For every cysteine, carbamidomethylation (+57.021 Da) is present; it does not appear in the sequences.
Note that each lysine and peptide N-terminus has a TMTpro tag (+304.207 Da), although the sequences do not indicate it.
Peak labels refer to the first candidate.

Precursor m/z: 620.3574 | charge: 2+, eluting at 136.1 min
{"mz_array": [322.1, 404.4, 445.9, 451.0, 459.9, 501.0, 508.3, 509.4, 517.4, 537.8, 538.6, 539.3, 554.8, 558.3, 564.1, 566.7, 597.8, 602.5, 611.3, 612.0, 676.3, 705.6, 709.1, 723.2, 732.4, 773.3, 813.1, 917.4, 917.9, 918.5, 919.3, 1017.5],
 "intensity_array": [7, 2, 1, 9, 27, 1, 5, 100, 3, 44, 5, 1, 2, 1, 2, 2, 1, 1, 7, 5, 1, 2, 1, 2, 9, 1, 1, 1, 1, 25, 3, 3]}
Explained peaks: 322.1 [y3+ +VGF]; 508.3 [y4+ +W]; 404.4 [b1+ +V]; 517.4 [b2+ +L]; 732.4 [b5+ +SGA]; 918.5 [b6+ +W]; 1017.5 [b7+ +V]; 611.3 [precursor-H2O++]; 919.3 [b6+ 13C]
Call: VLSGAWVGF
Match probability: 99%
Formula: C54[13C]7H91N11[15N]2O14
Error: +1.5 ppm
Explained intensity: 23%
Protein: Beta-crystallin A4 (Cryba4, Q9JJV0)
Observed mass: 1238.700 Da
Termini: one end was not made by the enzyme

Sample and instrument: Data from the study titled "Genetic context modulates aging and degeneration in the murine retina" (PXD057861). Sample species: Mus musculus. Experimental condition: material: retina; mixed conditions: nine mouse strains at 4, 12 and 18 months, both sexes, plus pooled carrier channel. enzyme=trypsin. Measured on Orbitrap Eclipse (CID). Low-resolution MS/MS; allow 0.5 m/z on fragment masses.